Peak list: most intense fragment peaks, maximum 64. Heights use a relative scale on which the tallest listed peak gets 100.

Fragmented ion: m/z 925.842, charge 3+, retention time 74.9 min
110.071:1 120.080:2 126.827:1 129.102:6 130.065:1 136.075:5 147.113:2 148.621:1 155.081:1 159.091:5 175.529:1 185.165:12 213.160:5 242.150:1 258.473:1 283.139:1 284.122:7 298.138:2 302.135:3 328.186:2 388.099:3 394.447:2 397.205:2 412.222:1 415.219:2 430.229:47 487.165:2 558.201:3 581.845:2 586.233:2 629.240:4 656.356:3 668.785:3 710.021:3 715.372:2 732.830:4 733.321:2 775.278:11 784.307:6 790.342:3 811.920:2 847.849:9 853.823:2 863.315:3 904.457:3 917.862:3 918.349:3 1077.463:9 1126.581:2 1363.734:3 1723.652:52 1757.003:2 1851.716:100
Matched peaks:
| m/z | ion |
|---|---|
| 129.102 | y1-H2O |
| 147.113 | y1 |
| 159.091 | imm W |
| 185.165 | a2 |
| 213.160 | b2 |
| 283.139 | internal-PAN |
| 284.122 | internal-PGE |
| 328.186 | b3 |
| 397.205 | b4-H2O |
| 412.222 | y4-H2O |
| 415.219 | b4 |
| 430.229 | y4 |
| 656.356 | b6 |
| 715.372 | y6 |
Candidate: VIDSLQLVDKRPEIATPANWVPGEK
ID confidence: 0.90
Other possibilities: n/a
Elemental formula: C125H203N33O38; Theoretical neutral mass: 2774.4967 Da; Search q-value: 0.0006; Source protein: 1-Cys peroxiredoxin (551975, A0A7M6UVD3); Position in protein: 158-182; Taxon: Apis mellifera; Order taken from the database: V1-I2, L5-Q6, L7-N19, W20-V21, P22-E24

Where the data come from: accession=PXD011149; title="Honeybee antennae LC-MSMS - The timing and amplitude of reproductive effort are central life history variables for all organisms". The sample material stems from Apis mellifera. Nurse bee antennae homogenized in liquid nitrogen, urea/thiourea/CHAPS lysis, trypsin digestion, high pH reversed-phase fractionation into 7 fractions; nano-LC-MS/MS on Q Exactive HF with EASY-nLC 1200; label-free quantification in PEAKS. The protein sample was treated with trypsin for digestion.